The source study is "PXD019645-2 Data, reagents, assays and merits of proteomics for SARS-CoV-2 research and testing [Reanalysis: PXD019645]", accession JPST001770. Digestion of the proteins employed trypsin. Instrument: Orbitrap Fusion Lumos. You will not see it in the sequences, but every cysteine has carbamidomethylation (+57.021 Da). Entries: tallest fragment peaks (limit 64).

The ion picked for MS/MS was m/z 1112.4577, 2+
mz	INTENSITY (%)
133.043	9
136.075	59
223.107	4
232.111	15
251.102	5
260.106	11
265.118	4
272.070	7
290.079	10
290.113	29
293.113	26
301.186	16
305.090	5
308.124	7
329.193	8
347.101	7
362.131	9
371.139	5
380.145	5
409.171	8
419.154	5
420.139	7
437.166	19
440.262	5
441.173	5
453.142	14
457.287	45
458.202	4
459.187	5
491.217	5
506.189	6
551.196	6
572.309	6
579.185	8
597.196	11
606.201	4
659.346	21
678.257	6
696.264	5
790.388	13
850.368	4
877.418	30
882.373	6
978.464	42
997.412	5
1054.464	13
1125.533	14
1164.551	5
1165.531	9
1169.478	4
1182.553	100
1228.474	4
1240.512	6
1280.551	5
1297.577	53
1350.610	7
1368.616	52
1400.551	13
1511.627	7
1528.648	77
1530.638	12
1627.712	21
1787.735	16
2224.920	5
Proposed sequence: GSYECVCADGFTSMSDRPGK [99%]
Calculated mass: 2222.9031 Da; Precursor error: -1.0 ppm; Share of listed intensity explained: 87%; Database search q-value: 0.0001
Fragment annotation: 133.043 (immonium C(cam)), 136.075 (immonium Y), 223.107 (int(SY-CO)), 232.111 (int(CV-CO)), 251.102 (int(SY)), 260.106 (int(CV)), 265.118 (int(YE-CO)), 272.070 (int(EC-H2O)), 290.079 (int(EC)), 290.113 (b3-H2O), 293.113 (int(YE)), 301.186 (y3), 308.124 (b3), 347.101 (int(CAD)), 362.131 (int(SYE-H2O)), 380.145 (int(SYE)), 409.171 (a4), 419.154 (b4-H2O), 420.139 (int(CVC)), 437.166 (b4), 440.262 (y4-NH3), 453.142 (int(YEC)), 457.287 (y4), 572.309 (y5), 579.185 (b5-H2O), 597.196 (b5), 659.346 (y6), 678.257 (b6-H2O), 696.264 (b6), 790.388 (y7), 877.418 (y8), 978.464 (y9), 1125.533 (y10), 1164.551 (y11-H2O), 1165.531 (y11-NH3), 1182.553 (y11), 1280.551 (y12-NH3), 1297.577 (y12), 1350.610 (y13-H2O), 1368.616 (y13), 1511.627 (y14-NH3), 1528.648 (y14), 1627.712 (y15), 1787.735 (y16)